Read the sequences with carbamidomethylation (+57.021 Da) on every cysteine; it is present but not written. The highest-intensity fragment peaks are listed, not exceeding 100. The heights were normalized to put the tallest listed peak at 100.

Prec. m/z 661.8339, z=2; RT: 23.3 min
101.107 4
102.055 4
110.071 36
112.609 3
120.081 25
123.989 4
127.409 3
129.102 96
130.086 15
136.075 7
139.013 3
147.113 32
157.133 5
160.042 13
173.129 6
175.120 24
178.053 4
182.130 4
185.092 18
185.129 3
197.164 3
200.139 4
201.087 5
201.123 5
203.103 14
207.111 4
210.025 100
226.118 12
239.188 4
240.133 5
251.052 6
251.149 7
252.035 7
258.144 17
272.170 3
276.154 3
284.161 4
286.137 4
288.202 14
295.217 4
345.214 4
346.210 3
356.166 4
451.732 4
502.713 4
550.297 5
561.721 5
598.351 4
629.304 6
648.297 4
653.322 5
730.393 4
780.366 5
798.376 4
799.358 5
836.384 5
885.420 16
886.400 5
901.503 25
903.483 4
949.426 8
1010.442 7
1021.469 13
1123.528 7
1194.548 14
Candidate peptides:
#1 KALTEADGNFEK: high
Mass error: +1.4 ppm
Explained intensity: 32%
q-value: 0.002
Order not fixed by the main ion series: K1-A2, T4-F10
Fragment annotation: a1+ = 101.107 | imm E = 102.055 | imm F = 120.081 | y1-H2O+ = 129.102 | y1-NH3+ = 130.086 | y1+ = 147.113 | b2-H2O+ = 182.130 | b2+ = 200.139 | y2-H2O+ = 258.144 | y2+ = 276.154 | precursor-NH3++ = 653.322 | y9+ = 1010.442 | y10+ = 1123.528

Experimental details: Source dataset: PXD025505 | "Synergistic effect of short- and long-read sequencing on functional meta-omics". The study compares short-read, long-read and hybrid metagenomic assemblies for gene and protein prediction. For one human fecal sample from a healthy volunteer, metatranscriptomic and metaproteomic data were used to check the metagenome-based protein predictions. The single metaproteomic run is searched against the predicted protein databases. The sample: organism: human gut metagenome; material: feces; clinical group: healthy; extract: protein fraction from sequential DNA/RNA/protein extraction, in-gel tryptic digest. Proteolysis: trypsin. Spectra were acquired on Q Exactive HF.